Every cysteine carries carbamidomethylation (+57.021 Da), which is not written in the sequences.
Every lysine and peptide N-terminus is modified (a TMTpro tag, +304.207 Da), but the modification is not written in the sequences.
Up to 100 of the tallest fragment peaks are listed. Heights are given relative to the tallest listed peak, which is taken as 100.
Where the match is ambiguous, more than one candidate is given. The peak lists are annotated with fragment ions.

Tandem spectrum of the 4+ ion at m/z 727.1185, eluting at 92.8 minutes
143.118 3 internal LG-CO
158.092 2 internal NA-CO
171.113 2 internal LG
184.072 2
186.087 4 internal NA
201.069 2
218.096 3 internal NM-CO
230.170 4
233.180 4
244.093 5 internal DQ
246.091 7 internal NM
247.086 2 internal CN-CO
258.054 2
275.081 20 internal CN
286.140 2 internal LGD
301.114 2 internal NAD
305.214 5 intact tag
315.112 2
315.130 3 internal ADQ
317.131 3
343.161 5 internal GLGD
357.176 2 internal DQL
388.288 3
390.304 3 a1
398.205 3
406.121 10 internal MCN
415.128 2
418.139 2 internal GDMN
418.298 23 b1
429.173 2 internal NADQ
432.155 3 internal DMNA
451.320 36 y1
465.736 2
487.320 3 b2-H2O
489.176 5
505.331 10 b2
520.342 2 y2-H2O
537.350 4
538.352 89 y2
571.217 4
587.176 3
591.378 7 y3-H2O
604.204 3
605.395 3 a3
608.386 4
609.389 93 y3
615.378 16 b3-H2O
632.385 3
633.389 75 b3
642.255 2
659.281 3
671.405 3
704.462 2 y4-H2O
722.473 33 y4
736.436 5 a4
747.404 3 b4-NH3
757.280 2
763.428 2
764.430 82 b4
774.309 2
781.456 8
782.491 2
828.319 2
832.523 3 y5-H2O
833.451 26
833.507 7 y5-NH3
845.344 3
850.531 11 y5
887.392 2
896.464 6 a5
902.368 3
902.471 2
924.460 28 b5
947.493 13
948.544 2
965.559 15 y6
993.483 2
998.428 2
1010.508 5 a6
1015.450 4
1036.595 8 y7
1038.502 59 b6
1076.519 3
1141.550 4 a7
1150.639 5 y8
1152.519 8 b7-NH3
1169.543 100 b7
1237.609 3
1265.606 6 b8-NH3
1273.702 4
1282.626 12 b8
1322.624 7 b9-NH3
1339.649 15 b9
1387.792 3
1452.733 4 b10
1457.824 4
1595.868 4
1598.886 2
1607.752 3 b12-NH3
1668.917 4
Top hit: ISQMCNMLGLGDMNADQLASK
How sure: near certain, 99%
Calculated mass: 2904.4463 Da
Error: -0.5 ppm
Share of listed intensity explained: 84%

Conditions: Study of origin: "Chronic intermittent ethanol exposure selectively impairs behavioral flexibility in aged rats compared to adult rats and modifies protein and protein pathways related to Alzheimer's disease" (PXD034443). Sample organism: Rattus norvegicus. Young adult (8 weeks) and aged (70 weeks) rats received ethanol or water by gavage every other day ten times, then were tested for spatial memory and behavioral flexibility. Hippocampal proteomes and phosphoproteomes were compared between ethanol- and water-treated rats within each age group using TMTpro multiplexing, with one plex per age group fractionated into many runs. Sample details: material: hippocampus; time: aged (70 weeks old at start); tmt mix: ethanol gavage and water gavage rats; fraction: 12. Digestion: trypsin. The peptides were measured on Q Exactive HF.